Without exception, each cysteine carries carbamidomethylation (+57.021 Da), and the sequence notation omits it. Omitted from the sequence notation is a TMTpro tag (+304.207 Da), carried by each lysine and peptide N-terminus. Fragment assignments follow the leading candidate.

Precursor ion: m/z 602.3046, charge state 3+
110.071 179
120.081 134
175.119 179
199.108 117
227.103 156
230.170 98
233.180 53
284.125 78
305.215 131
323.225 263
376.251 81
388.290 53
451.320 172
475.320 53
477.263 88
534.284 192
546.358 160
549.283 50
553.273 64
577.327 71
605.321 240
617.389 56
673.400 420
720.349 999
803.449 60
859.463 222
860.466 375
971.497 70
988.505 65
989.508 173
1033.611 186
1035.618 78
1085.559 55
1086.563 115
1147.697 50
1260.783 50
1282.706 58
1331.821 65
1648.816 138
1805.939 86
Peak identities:
mz,ion
175.119,y1 +R
673.400,y6
859.463,y8 +GE
988.505,y9 +E
1085.559,y10 +P
477.263,b2 +GD
534.284,b3 +G
605.321,b4 +A
720.349,b5 +D
577.327,a4
199.108,int PE-CO
227.103,int PE
284.125,int ADP
305.215,whole tag
First choice: GDGADPEGEGVTLQR (prob. 0.99)
Chemical formula: C68[13C]7H122N20[15N]2O29; Theoretical neutral mass: 1803.8924 Da; Mass error: -0.2 ppm; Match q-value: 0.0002; From protein: Large neutral amino acids transporter small subunit 1 (Slc7a5, Q63016); Residues: 35-49

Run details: Sample from Rattus norvegicus. Digestion of the proteins employed trypsin. Instrument for these spectra: Q Exactive HF.